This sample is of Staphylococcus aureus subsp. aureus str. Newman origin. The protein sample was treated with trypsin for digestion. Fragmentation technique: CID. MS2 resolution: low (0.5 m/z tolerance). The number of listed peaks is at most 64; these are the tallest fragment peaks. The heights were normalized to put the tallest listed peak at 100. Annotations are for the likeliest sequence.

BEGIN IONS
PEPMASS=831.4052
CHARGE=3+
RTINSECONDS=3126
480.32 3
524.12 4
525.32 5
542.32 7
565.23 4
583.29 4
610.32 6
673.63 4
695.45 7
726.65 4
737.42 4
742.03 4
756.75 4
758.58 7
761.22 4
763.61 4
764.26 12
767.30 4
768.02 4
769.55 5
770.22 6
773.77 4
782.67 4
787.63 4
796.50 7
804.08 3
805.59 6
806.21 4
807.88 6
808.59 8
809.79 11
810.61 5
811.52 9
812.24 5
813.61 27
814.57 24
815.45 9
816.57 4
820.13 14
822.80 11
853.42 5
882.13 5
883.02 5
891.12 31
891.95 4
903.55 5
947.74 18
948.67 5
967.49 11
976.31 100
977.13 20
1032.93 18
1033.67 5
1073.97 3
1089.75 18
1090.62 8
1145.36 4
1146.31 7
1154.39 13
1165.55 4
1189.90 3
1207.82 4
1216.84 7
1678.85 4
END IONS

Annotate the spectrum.
y18^2 976.31
y16^2 891.12
y20^2 1089.75
y17^2 947.74
y19^2 1032.93
y21^2 1154.39
b7-NH3 695.45
b5 542.32
y7-H2O 796.50
y11 1216.84
b5-NH3 525.32
y13^2 742.03
y12^2 673.63
b16 1678.85
b15^2 782.67

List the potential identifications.
1. ANENLGLNPSHEGETDPEKIAEK	0.99